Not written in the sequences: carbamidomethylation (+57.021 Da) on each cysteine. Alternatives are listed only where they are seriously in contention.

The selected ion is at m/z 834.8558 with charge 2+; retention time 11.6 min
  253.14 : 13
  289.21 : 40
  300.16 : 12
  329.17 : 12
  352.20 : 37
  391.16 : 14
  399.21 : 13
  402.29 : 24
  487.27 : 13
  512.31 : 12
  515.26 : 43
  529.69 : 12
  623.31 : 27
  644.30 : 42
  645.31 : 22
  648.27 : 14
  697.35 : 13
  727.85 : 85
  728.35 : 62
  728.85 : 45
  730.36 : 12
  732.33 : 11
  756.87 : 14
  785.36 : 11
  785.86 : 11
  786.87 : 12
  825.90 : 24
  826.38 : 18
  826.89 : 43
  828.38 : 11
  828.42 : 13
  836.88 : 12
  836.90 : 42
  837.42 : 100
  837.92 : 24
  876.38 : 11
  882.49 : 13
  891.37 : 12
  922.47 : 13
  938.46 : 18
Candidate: VDHYESCNFDINR
Reliability: confident
Mods: only the fixed ones
Elemental formula: C70H101N21O25S
Precursor error: -1.7 ppm
Matched intensity: 38%
Bonds covered: 9 of 12
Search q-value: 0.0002
Precursor neutral mass: 1667.697 Da
Termini: one end was not made by the enzyme
Residues whose order the peaks leave open: N8-D10, N12-R13
Explained peaks:
| m/z | ion |
|---|---|
| 289.21 | y(2) |
| 352.20 | b(3) |
| 402.29 | y(3) |
| 487.27 | a(4) |
| 515.26 | b(4) |
| 644.30 | b(5) |
| 645.31 | b(5) M+1 |
| 727.85 | y(11)(2+) |
| 785.36 | y(12)(2+) |
| 825.90 | prec-H2O(2+) |
| 891.37 | b(7) |
| 938.46 | y(7) |

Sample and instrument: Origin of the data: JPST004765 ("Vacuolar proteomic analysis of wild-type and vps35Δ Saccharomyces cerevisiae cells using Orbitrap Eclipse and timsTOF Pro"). This one is from Saccharomyces cerevisiae. Label-free proteomics of vacuoles isolated from wild-type and vps35Δ (retromer-deficient) Saccharomyces cerevisiae BY4741 cells harvested at stationary phase. The aim is to identify retromer cargoes that accumulate on vacuoles when retromer fails and that promote vacuolar membrane curvature linked to lipid droplet degradation. Vacuoles isolated from stationary-phase yeast cells; label-free LC-MS/MS acquired on Orbitrap Eclipse and timsTOF Pro for cross-validation. Conditions of this sample: strain: BY4741; material: isolated vacuoles; genotype: wild type; time: stationary phase. Peptides were generated by digestion with trypsin. MS2 resolution: low (0.5 m/z tolerance).